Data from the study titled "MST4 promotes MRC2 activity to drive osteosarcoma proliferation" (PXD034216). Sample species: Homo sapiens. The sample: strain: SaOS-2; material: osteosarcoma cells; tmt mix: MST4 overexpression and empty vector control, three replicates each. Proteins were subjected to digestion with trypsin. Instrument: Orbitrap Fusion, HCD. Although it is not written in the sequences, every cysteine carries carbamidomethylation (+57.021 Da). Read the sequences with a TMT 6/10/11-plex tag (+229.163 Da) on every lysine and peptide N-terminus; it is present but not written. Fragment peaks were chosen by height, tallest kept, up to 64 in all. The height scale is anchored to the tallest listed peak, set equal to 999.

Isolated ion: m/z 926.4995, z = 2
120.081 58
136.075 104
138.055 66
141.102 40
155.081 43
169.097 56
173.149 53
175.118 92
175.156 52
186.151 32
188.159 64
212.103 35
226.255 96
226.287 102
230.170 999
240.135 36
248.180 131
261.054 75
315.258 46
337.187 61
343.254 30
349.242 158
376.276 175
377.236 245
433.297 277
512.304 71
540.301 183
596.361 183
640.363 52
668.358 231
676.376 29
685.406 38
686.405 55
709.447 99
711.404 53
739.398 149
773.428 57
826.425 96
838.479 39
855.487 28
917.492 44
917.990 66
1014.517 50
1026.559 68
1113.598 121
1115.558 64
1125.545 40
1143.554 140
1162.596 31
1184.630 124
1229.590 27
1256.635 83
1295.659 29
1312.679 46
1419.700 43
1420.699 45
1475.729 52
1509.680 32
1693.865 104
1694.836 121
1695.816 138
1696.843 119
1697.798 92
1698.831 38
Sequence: FYQASTSELYGK
Posterior probability: 99%
Intensity explained: 67% | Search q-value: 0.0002 | From protein: GDP-mannose 4,6 dehydratase (GMDS, O60547) | Measured neutral mass: 1850.984 Da
Explained peaks:
m/z 120.081: F immonium
m/z 136.075: Y immonium
m/z 230.170: tag ion
m/z 349.242: a1
m/z 376.276: y1
m/z 377.236: b1
m/z 433.297: y2
m/z 512.304: a2
m/z 540.301: b2
m/z 596.361: y3
m/z 640.363: a3
m/z 668.358: b3
m/z 709.447: y4
m/z 711.404: a4
m/z 739.398: b4
m/z 826.425: b5
m/z 838.479: y5
m/z 917.492: p-18^2
m/z 917.990: p-17^2
m/z 1014.517: b7
m/z 1026.559: y7
m/z 1113.598: y8
m/z 1115.558: a8
m/z 1125.545: b8-18
m/z 1143.554: b8
m/z 1184.630: y9
m/z 1256.635: b9
m/z 1295.659: y10-17
m/z 1312.679: y10
m/z 1419.700: b10
m/z 1420.699: b10+i
m/z 1475.729: y11